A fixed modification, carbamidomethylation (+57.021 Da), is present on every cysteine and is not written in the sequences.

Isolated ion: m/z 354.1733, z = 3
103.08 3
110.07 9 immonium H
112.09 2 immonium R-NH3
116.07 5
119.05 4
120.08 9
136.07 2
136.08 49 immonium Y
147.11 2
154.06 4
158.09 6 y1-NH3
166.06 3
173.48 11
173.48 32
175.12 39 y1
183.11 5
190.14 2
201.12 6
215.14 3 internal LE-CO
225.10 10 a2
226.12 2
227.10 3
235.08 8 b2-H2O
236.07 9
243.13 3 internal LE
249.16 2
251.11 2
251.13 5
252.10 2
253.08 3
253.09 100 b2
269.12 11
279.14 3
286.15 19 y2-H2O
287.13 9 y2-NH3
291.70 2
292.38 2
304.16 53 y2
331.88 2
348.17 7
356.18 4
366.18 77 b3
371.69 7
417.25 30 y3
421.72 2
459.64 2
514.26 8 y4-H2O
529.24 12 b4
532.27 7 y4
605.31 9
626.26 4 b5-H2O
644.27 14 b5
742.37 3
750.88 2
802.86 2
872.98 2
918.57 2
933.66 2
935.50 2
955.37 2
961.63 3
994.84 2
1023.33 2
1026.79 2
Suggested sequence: DHLYDLER (very high, 99%)
Molecular formula: C46H69N13O16
Precursor mass error: -0.4 ppm
Matched intensity: 70%
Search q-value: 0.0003
Order not fixed by the main ion series: D1-H2

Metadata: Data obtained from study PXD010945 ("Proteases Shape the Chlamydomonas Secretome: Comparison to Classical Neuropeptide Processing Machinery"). This one is from Chlamydomonas reinhardtii. Proteins were cut into peptides with trypsin. MS instrument: Orbitrap Fusion | fragmentation: HCD.